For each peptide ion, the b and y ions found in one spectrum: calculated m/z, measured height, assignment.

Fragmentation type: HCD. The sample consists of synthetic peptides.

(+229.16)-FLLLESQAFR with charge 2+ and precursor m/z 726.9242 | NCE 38
377.2386 1000 = b1;
175.1190 830 = y1;
490.3227 690 = b2;
603.4067 670 = b3;
608.3151 520 = y5;
716.4908 430 = b4;
845.5334 340 = b5;
1076.6099 300 = y9;
963.5258 280 = y8;
850.4418 270 = y7;
737.3577 180 = y6;
322.1874 110 = y2;
932.5654 110 = b6;
393.2245 100 = y3;
1131.6611 90 = b8;
1060.6240 80 = b7;
521.2831 60 = y4;
1278.7295 60 = b9

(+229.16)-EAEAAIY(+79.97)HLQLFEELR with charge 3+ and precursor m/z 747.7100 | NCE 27
597.7733 1000 = b8(2+);
718.3447 860 = b10(2+);
654.3154 840 = b9(2+);
934.4993 630 = y7;
774.8867 550 = b11(2+);
977.4635 550 = b14(2+);
288.2030 530 = y2;
806.4407 400 = y6;
592.8248 360 = y9(2+);
693.3566 340 = y5;
701.3668 340 = b5;
1047.5834 310 = y8;
814.4508 280 = b6;
714.3396 270 = y10(2+);
1057.4805 230 = b7;
848.4209 170 = b12(2+);
175.1190 140 = y1;
770.8816 130 = y11(2+);
912.9422 130 = b13(2+);
417.2456 120 = y3;
841.9187 120 = y13(2+);
546.2882 110 = y4;
559.2925 90 = b3;
630.3297 90 = b4;
1034.0055 80 = b15(2+);
1184.6422 80 = y9;
941.9586 50 = y15(2+);
359.2128 40 = b1;
1427.6719 40 = y10

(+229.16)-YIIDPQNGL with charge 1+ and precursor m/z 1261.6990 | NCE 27
734.4286 1000 = b4;
619.4017 160 = b3;
506.3176 120 = b2;
528.2776 90 = y5;
393.2336 50 = b1;
959.5400 50 = b6;
1073.5829 50 = b7;
1130.6044 30 = b8;
643.3046 20 = y6;
831.4814 10 = b5

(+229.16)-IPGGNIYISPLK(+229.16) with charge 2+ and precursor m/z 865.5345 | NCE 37
343.2543 1000 = b1;
673.4446 790 = y4;
586.4125 770 = y3;
1387.8147 430 = y11;
376.2757 370 = y1;
949.5920 270 = y6;
786.5287 230 = y5;
944.5403 160 = b7;
668.3929 150 = b5;
781.4769 120 = b6;
1057.6244 100 = b8;
1144.6564 80 = b9;
694.4109 70 = y11(2+);
1062.6760 50 = y7;
489.3598 40 = y2;
1233.7405 40 = y9;
497.3285 30 = b3;
554.3500 30 = b4;
1290.7620 30 = y10;
440.3070 20 = b2;
1176.7190 20 = y8;
1354.7932 10 = b11

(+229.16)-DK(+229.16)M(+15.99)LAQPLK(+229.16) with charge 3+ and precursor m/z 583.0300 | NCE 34
586.4125 1000 = y3;
581.3387 530 = b6(2+);
376.2757 310 = y1;
517.3094 260 = b5(2+);
449.7998 180 = y6(2+);
293.7099 140 = y3(2+);
481.7909 140 = b4(2+);
489.3598 140 = y2;
345.1971 130 = b1;
785.5082 130 = y5;
425.2489 100 = b3(2+);
714.4711 100 = y4;
393.2578 90 = y5(2+);
702.4550 70 = b2;
351.7312 60 = b2(2+);
701.9465 50 = y8(2+);
898.5923 50 = y6;
686.4072 30 = b8(2+);
245.1835 20 = y2(2+);
629.8651 20 = b7(2+);
1033.6116 20 = b5;
1161.6702 10 = b6

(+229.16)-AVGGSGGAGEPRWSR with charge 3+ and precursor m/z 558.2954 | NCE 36
351.1957 1000 = y5(2+);
715.3936 290 = b7;
972.4948 290 = b10;
175.1190 240 = y1;
686.8395 210 = y14(2+);
637.3052 170 = y13(2+);
301.2073 140 = b1;
843.4522 140 = b9;
749.8837 130 = b14(2+);
400.2757 120 = b2;
701.3842 100 = y5;
448.2303 90 = y3;
514.3187 90 = b4;
786.4307 90 = b8;
601.3507 70 = b5;
658.3721 70 = b6;
262.1510 50 = y2;
457.2972 50 = b3;
613.3279 50 = b12(2+);
608.7945 30 = y12(2+);
479.7463 20 = y8(2+);
508.2570 20 = y9(2+);
536.7678 20 = y10(2+);
1273.6033 20 = y13;
444.2278 10 = y7(2+);
580.2838 10 = y11(2+);
604.3314 10 = y4;
887.4482 10 = y7;
1072.5283 10 = y10

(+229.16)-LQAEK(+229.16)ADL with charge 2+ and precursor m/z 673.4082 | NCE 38
607.8609 1000 = b7(2+);
343.2543 210 = b1;
471.3128 120 = b2;
671.3926 100 = b4;
875.5035 100 = y6;
514.8289 90 = b5(2+);
542.3500 90 = b3;
1003.5621 90 = y7;
550.3474 80 = b6(2+);
675.4238 80 = y4;
804.4664 50 = y5